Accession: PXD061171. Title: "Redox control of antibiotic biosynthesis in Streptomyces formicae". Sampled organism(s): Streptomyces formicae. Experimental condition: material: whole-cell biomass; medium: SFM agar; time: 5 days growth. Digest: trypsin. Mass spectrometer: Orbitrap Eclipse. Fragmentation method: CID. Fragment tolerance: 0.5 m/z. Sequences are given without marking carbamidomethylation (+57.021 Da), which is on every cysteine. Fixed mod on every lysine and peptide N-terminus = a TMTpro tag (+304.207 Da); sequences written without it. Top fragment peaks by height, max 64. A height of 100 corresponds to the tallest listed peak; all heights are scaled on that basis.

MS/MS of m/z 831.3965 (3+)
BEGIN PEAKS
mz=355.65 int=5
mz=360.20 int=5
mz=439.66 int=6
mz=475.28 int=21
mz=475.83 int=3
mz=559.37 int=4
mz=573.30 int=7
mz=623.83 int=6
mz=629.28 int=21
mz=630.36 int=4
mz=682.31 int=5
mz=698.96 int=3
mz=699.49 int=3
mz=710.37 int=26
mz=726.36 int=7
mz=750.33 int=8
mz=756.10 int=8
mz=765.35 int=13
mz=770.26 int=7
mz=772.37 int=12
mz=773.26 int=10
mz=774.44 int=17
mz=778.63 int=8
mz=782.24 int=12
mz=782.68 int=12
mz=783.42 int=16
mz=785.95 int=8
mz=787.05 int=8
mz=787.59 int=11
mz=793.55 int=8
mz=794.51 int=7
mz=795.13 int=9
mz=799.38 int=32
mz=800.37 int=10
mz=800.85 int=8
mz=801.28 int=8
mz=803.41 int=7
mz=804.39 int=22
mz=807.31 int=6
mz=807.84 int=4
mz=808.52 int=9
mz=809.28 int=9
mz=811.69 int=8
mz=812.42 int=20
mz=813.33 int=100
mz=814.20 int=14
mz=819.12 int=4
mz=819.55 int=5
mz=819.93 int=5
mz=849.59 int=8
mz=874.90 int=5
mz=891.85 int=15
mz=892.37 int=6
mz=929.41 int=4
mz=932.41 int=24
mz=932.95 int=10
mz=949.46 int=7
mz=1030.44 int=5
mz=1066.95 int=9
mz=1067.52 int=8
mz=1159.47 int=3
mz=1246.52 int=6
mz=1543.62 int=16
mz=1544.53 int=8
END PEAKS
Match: GPNHPAAPAESETGQDGPDGRQ
ID confidence: 99%
Modifications: only the fixed ones
Formula: C96[13C]7H159N31[15N]2O39
Matched intensity: 33%
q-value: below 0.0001
Protein's organism: Streptomyces formicae
Explained peaks: 360.20 is y3; 475.28 is y4; 629.28 is y6; 929.41 is y9; 1030.44 is y10; 1159.47 is y11; 1543.62 is y15; 772.37 is y15 2+; 807.84 is y16 2+; 891.85 is y18 2+; 573.30 is b3; 710.37 is b4; 355.65 is b4 2+; 807.31 is b5; 949.46 is b7; 559.37 is b9 2+; 782.24 is b13 2+; 874.90 is b15 2+; 1066.95 is b19 2+; 726.36 is y7-H2O; 932.41 is b16 2+ or b7-NH3; 630.36 is y6 isotope; 1544.53 is y15 isotope